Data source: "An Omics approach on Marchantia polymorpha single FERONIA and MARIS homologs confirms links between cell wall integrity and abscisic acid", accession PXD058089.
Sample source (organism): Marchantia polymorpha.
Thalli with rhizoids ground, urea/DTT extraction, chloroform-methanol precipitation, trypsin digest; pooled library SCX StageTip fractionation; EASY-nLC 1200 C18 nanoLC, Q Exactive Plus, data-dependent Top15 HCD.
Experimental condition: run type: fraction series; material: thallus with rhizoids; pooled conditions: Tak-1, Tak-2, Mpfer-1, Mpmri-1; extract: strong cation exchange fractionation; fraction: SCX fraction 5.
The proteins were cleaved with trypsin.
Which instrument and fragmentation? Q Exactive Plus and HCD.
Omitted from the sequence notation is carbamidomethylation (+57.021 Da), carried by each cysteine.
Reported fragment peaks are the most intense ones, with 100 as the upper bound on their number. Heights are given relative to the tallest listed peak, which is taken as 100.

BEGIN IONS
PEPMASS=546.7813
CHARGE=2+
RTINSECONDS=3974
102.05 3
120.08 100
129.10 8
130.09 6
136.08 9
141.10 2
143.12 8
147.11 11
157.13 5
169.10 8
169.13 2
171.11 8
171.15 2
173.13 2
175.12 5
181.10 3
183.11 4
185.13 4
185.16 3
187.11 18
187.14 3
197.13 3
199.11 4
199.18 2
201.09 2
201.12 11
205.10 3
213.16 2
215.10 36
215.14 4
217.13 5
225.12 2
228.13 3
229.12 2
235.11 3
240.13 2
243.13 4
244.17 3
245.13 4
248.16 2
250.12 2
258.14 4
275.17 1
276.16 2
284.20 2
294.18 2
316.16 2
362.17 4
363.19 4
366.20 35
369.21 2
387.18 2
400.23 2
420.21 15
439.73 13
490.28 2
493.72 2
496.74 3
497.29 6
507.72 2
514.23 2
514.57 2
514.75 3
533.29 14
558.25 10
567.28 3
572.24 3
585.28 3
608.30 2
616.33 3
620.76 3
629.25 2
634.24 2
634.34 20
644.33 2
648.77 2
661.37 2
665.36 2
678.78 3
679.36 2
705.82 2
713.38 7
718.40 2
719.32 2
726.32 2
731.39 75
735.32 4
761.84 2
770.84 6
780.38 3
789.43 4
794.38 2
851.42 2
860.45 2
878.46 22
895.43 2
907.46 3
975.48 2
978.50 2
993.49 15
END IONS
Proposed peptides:
#1 VDFPTLGSEK - near certain, 99%
Modified residues: none
Elemental formula: C49H77N11O17
Intensity explained: 69%
From protein: BAT2 N-terminal domain-containing protein (AXG93_1487s1160, A0A176WN51)
Residues: 222-231
Taxon: Marchantia polymorpha
Fragment matches:
- immonium E, 102.05
- immonium F, 120.08
- y1-H2O, 129.10
- y1-NH3, 130.09
- int LG-CO, 143.12
- y1, 147.11
- int LG, 171.11
- int PT-H2O, 181.10
- a2, 187.11
- int PT, 199.11
- b2, 215.10
- int FP-CO, 217.13
- int FP, 245.13
- y2-H2O, 258.14
- y2, 276.16
- b3, 362.17
- y3, 363.19
- y7^2, 366.20
- int PTLG, 369.21
- int LGSE, 387.18
- y4, 420.21
- y8^2, 439.73
- y5, 533.29
- int PTLGSE, 585.28
- y6-H2O, 616.33
- y6, 634.34
- y7-H2O, 713.38
- y7, 731.39
- y8-H2O, 860.45
- y8, 878.46
- y9-H2O, 975.48
- y9, 993.49